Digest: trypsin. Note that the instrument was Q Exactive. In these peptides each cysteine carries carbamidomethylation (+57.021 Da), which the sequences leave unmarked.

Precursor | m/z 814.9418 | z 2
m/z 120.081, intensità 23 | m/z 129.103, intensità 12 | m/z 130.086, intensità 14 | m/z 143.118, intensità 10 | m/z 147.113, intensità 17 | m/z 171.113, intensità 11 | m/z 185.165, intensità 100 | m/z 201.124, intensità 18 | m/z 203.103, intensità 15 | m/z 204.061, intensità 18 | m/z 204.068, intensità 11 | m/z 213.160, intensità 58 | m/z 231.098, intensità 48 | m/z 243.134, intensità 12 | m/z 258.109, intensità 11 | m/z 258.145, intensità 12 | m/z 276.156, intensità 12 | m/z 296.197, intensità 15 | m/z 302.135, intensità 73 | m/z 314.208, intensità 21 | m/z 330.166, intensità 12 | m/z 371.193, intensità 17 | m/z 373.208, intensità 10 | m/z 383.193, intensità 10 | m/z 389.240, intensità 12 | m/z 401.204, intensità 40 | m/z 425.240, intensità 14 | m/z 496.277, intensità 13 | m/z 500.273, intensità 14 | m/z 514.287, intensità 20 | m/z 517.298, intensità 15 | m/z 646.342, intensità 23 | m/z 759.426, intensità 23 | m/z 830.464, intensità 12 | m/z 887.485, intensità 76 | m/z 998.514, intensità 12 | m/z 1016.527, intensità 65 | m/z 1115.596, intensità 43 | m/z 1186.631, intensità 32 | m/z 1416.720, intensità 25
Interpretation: IVTEAVEGALEQIEK
P(correct): 0.99
Modifications: none
Elemental formula: C71H121N17O26
Calculated mass: 1627.8669 Da
Error: +1.3 ppm
Backbone bonds with an ion: 13 of 14
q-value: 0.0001
Precursor neutral mass: 1627.869 Da
Residues whose order the peaks leave open: I1-V2
Assignments: 147.113 y1, 276.156 y2, 389.240 y3, 517.298 y4, 646.342 y5, 759.426 y6, 830.464 y7, 887.485 y8, 1016.527 y9, 1115.596 y10, 1186.631 y11, 1416.720 y13, 213.160 b2, 314.208 b3, 514.287 b5, 129.103 y1-H2O, 130.086 y1-NH3, 258.145 y2-H2O, 500.273 y4-NH3, 998.514 y9-H2O, 296.197 b3-H2O, 425.240 b4-H2O, 496.277 b5-H2O, 185.165 a2, 143.118 int(AV-CO), 171.113 int(AV), 201.124 int(VT), 203.103 int(TE-CO), 231.098 int(TE), 243.134 int(LE), 258.109 int(EQ), 302.135 int(TEA), 330.166 int(VTE), 371.193 int(LEQ), 401.204 int(VTEA)